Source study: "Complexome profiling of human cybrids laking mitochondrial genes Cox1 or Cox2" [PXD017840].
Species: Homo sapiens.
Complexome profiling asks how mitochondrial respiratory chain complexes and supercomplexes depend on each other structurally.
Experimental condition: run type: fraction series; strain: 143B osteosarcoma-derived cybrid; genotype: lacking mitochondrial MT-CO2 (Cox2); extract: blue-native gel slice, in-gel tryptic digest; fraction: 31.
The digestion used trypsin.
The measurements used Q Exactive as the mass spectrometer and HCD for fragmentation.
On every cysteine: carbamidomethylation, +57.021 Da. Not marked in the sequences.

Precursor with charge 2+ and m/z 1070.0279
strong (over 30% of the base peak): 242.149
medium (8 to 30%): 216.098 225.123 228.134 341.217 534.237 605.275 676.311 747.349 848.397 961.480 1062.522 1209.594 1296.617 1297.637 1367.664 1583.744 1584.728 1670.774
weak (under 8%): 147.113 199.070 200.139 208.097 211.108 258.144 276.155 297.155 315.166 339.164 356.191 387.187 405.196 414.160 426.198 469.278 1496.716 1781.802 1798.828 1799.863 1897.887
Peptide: IQVQSSEASFTLTAAAEEEK [near certain]
PTMs: none | Calculated mass: 2138.0379 Da | Precursor mass error: +1.6 ppm | Species: Homo sapiens
Peak assignments: 147.113 y1; 276.155 y2; 405.196 y3; 534.237 y4; 605.275 y5; 676.311 y6; 747.349 y7; 848.397 y8; 961.480 y9; 1062.522 y10; 1209.594 y11; 1296.617 y12; 1367.664 y13; 1496.716 y14; 1583.744 y15; 1670.774 y16; 1798.828 y17; 1897.887 y18; 242.149 b2; 341.217 b3; 469.278 b4; 258.144 y2-H2O; 387.187 y3-H2O; 1781.802 y17-NH3; 225.123 b2-NH3; 200.139 internal QV-CO; 216.098 internal QS; 228.134 internal QV; 297.155 internal VQS-H2O; 315.166 internal VQS; 356.191 internal QVQ